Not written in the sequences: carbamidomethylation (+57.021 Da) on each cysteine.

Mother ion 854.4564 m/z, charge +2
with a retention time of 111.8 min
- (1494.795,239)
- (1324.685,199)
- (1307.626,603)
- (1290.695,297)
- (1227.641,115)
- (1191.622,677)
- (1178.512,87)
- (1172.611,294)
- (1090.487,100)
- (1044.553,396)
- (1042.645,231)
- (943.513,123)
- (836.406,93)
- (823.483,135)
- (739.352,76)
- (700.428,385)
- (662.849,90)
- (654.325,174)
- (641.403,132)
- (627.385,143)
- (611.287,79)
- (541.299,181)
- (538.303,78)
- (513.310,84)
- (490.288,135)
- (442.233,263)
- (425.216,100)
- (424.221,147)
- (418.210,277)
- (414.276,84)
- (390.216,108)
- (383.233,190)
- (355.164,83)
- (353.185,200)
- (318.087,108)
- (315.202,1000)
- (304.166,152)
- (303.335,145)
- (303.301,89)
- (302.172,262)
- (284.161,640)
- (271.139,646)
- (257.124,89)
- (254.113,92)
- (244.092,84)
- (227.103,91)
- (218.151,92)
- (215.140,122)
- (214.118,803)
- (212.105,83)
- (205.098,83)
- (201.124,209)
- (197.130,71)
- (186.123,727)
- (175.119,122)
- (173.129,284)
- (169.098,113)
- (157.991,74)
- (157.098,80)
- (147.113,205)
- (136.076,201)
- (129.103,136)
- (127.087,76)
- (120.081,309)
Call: NVGFVFTNEPLTEIK, firm
Mods: none
Chemical formula: C79H122N18O24
Matched intensity: 41%
Cleavages seen: 9 of 14
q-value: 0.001
Observed mass: 1706.898 Da
Peaks accounted for: 120.081 [immonium F] | 129.103 [y1-18] | 147.113 [y1] | 186.123 [a2] | 214.118 [b2] | 254.113 [b3-17] | 271.139 [b3] | 304.166 [int. VGF] | 390.216 [a4] | 418.210 [b4] | 490.288 [y4] | 700.428 [y6] | 943.513 [y8] | 1044.553 [y9] | 1191.622 [y10] | 1290.695 [y11] | 1494.795 [y13]

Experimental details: Enzymatic digestion was performed using trypsin. How were the ions fragmented? By HCD.